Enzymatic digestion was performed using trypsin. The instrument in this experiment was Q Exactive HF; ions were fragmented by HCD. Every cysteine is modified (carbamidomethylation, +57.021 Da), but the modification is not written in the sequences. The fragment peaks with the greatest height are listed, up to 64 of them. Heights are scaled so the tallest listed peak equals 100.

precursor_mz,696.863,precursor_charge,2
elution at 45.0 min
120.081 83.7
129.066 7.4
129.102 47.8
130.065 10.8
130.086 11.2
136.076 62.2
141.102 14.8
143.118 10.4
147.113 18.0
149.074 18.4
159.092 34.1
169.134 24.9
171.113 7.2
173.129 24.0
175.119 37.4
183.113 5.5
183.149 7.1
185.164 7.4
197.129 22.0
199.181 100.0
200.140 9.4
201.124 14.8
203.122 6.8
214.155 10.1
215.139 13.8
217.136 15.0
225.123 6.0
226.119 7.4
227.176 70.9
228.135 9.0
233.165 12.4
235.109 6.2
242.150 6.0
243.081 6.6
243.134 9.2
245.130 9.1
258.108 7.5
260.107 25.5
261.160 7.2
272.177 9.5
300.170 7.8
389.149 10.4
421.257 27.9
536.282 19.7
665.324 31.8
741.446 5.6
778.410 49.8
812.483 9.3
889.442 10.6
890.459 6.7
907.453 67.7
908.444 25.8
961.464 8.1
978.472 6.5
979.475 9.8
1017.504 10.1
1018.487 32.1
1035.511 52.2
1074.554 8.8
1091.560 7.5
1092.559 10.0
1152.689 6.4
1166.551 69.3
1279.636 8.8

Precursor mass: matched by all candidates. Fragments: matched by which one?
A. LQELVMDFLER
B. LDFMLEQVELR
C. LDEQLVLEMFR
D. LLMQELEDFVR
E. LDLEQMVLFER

The answer is D, LLMQELEDFVR. b and y ions matched to peaks: 3 for A, 2 for B, 2 for C, 10 for D and 2 for E.

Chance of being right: 0.99
Marked peaks:
120.081 imm F
175.119 y1
199.181 a2
215.139 EL-CO internal
217.136 LM-CO internal
225.123 EL-H2O internal
227.176 b2
243.134 EL internal
245.130 LM internal
258.108 QE internal
260.107 MQ internal
389.149 MQE internal
421.257 y3
536.282 y4
665.324 y5
778.410 y6
889.442 y7-H2O
907.453 y7
1017.504 y8-H2O
1018.487 y8-NH3
1035.511 y8
1166.551 y9
1279.636 y10